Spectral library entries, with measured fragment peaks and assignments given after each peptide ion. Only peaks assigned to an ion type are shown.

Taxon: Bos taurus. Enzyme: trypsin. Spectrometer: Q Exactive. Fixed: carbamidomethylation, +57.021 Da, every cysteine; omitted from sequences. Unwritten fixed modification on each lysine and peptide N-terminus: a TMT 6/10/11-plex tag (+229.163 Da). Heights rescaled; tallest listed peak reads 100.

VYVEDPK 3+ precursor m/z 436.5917
moz:102.055, intensity:37, annotation:E immonium
moz:136.076, intensity:19, annotation:Y immonium
moz:230.170, intensity:80, annotation:tag ion
moz:237.168, intensity:61, annotation:y2²⁺
moz:301.243, intensity:26, annotation:a1
moz:329.238, intensity:65, annotation:b1
moz:376.275, intensity:88, annotation:y1
moz:464.307, intensity:12, annotation:a2
moz:473.328, intensity:100, annotation:y2
moz:492.301, intensity:96, annotation:b2
moz:563.375, intensity:11, annotation:a3
moz:588.356, intensity:5, annotation:y3
moz:591.370, intensity:40, annotation:b3
moz:720.412, intensity:14, annotation:b4
moz:835.439, intensity:10, annotation:b5
Confidence in the match: confident, 99%